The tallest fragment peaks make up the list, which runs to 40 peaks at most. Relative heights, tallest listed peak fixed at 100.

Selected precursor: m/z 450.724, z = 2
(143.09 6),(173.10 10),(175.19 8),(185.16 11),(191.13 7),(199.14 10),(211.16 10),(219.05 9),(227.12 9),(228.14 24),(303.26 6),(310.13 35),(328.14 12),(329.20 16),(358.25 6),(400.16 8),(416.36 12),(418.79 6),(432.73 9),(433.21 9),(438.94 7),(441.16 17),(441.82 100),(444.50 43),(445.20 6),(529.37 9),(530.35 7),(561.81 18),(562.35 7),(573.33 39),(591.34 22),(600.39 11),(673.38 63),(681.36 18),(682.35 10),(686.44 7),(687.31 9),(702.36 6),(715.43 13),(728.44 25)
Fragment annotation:
* 310.13 = y2 +YK
* 673.38 = y5 +TFD
* 228.14 = b2 +VQ
* 329.20 = b3 +T
* 591.34 = b5 +FD
* 211.16 = b2-NH3
* 573.33 = b5-H2O
* 441.82 = precursor-H2O++
Assignment: VQTFDYK - 0.80
Neutral mass: 899.433 Da

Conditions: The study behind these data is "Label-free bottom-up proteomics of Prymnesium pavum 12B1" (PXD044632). Sample organism: Prymnesium parvum. The sample: strain: 12B1; material: lyophilized cell pellet; extract: tryptic peptides (urea/SDS lysate). Proteins were digested with trypsin. Mass spectrometer Orbitrap Fusion, fragmentation CID. Expect fragment mass errors of up to 0.5 m/z.